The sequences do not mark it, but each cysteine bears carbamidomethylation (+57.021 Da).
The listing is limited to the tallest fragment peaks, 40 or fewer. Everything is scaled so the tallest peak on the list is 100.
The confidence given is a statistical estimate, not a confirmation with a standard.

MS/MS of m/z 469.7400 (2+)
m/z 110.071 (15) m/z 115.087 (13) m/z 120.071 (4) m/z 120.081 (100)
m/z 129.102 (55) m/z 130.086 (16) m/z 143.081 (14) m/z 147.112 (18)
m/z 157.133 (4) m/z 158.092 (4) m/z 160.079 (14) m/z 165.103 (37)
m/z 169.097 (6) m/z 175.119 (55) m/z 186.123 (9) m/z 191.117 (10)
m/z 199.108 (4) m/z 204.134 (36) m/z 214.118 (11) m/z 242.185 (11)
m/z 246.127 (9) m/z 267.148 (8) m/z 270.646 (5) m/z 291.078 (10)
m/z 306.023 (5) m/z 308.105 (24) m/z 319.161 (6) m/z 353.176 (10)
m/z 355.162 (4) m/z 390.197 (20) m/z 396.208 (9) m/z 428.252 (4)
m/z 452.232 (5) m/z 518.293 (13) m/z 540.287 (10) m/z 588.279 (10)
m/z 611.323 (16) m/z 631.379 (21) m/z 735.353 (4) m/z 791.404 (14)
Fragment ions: 147.112 y1 +K | 204.134 y2 +G | 319.161 y3 +D | 390.197 y4 +A | 518.293 y5 +K | 631.379 y6 +L | 791.404 y7 +C | 396.208 y7++ | 308.105 b2 +FC | 735.353 b6 | 129.102 y1-H2O | 130.086 y1-NH3 | 186.123 y2-H2O | 242.185 internal-LK | 428.252 internal-LKAD | 120.081 imm F
Ranked matches: {"FCLKADGK": 0.99}
PTMs: only the fixed ones
Theoretical neutral mass: 937.4691 Da
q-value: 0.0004
Source protein: Integrin alpha-V (ITGAV, P06756)
Taxon: Homo sapiens
Measured neutral mass: 937.465 Da

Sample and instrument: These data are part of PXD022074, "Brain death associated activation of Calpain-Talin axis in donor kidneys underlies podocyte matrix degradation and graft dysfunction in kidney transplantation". Biological source: Homo sapiens. Experimental condition: run type: fraction series; material: kidney cortex biopsy, pooled; fraction: gel slice 06. Protease for the digest: trypsin. Instrument: Q Exactive HF.